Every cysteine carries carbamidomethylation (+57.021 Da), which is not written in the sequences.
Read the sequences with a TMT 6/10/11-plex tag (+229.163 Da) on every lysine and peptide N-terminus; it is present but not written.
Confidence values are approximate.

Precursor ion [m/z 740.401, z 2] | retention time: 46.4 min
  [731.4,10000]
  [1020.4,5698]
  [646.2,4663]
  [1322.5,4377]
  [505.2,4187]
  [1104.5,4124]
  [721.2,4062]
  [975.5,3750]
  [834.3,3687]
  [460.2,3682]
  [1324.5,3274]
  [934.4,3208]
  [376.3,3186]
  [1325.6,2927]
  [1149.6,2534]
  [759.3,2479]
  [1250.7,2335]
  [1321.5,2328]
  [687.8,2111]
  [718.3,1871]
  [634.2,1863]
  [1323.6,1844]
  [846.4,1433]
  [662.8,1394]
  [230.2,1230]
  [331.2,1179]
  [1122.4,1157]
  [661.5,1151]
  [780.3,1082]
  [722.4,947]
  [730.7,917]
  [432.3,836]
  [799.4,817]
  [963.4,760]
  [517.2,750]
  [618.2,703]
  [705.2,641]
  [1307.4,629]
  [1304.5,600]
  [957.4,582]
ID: TEGELSEEK [firm]
Mods: only the fixed ones
Calculated mass: 1478.7870 Da
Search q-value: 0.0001
Protein: [F-actin]-monooxygenase MICAL3 (Mical3, Q8CJ19)
Residues whose order the peaks leave open: none
Peak identities: 376.3: y_1 +K, 505.2: y_2 +E, 634.2: y_3 +E, 721.2: y_4 +S, 834.3: y_5 +L, 963.4: y_6 +E, 1020.4: y_7 +G, 1149.6: y_8 +E, 331.2: b_1 +T, 460.2: b_2 +E, 517.2: b_3 +G, 646.2: b_4 +E, 759.3: b_5 +L, 846.4: b_6 +S, 975.5: b_7 +E, 1104.5: b_8 +E, 957.4: b_7-H2O, 432.3: a_2, 618.2: a_4, 731.4: prec-H2O^2, 722.4: y_4 iso1

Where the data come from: Species of origin: Mus musculus. Protease: trypsin. Fragmentation used: CID. Fragment masses are of low resolution, good to about 0.5 m/z.